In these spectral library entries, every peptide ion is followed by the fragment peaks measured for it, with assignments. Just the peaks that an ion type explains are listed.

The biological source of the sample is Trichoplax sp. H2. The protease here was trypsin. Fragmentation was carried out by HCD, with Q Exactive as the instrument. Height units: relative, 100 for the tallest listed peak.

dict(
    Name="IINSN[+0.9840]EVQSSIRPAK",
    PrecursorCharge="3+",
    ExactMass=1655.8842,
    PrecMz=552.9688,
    MZ=[129.102, 130.086, 147.113, 199.180, 201.123, 202.082, 217.083, 227.175, 228.134, 229.116, 245.076, 315.203, 548.810, 557.812, 615.327, 615.829, 658.843, 707.354, 715.862, 758.454, 771.379, 869.474, 886.509, 985.577],
    relInt=[40, 21, 35, 100, 27, 9, 8, 28, 9, 13, 6, 6, 6, 24, 11, 11, 17, 7, 36, 35, 21, 6, 32, 19],
    label=["y1-H2O", "y1-NH3", "y1", "a2", "y2-NH3", "int(NS)", "int(N[+0.9840]E-CO)", "b2", "int(IN)", "int(EV)", "int(N[+0.9840]E)", "y3", "y10-H2O++", "y10++", "y11++", "y11++ isotope", "y12++", "y13-NH3++", "y13++", "y7", "b7", "y8-NH3", "y8", "y9"]
)
ID confidence: confident, 98%